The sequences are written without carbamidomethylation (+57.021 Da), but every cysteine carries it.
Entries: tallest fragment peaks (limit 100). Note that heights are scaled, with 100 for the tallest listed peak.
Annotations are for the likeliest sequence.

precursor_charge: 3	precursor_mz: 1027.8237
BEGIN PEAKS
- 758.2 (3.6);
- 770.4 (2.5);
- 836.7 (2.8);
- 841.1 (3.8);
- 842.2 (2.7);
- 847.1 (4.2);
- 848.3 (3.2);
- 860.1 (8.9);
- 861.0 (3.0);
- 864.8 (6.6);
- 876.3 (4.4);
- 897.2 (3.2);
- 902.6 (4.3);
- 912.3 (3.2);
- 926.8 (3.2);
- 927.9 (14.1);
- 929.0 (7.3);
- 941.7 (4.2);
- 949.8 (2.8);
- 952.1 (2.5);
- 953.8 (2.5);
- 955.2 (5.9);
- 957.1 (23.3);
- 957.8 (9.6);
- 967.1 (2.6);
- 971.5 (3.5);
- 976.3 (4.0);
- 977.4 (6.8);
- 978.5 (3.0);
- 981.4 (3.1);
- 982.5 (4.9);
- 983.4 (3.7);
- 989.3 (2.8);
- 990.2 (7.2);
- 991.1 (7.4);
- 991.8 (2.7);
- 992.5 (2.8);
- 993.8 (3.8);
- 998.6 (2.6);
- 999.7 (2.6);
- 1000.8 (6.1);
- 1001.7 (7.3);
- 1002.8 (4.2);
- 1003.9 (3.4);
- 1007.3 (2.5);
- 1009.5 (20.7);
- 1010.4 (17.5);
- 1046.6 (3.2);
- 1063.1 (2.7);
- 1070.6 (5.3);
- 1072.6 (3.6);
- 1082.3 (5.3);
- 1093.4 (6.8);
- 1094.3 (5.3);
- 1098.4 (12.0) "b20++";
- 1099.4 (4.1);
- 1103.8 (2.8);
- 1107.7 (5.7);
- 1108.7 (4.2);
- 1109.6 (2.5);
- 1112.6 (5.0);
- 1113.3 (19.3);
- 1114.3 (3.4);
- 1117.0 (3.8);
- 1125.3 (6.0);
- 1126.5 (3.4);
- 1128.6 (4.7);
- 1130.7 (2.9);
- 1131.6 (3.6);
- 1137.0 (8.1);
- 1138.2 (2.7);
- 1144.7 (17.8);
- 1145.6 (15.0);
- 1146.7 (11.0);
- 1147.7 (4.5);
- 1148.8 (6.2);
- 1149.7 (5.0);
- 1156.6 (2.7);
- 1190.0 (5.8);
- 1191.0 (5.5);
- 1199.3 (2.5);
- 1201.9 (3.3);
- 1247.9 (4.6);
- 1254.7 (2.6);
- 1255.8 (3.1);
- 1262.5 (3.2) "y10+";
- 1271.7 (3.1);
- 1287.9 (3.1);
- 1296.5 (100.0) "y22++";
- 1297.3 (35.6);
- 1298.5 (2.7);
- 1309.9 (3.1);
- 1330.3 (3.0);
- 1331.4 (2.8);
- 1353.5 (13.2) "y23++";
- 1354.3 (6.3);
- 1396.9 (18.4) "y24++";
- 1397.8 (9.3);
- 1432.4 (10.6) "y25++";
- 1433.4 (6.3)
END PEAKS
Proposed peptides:
1) AFASNPDSEAIWLAAFKVEFENNEPER, confident, 99%
Precursor mass error: -0.7 ppm | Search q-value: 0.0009 | From protein: PRP1 splicing factor N-terminal domain-containing protein (CHLRE_14g633650v5, A0A2K3CYX5) | Residues whose order the peaks leave open: A1-F2, P6-K17, V18-F20, E21-R27

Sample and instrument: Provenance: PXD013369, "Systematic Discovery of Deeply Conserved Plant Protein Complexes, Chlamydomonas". Species of origin: Chlamydomonas reinhardtii. The sample: run type: fraction series; strain: UTEX 2337 (cell wall-less); material: whole cells; extract: nuclear extract (CelLytic PN kit); method: size exclusion fractionation (BioSep-SEC-s4000), Orbitrap Fusion; fraction: 27. Enzyme: trypsin. MS2 resolution: low (0.5 m/z tolerance).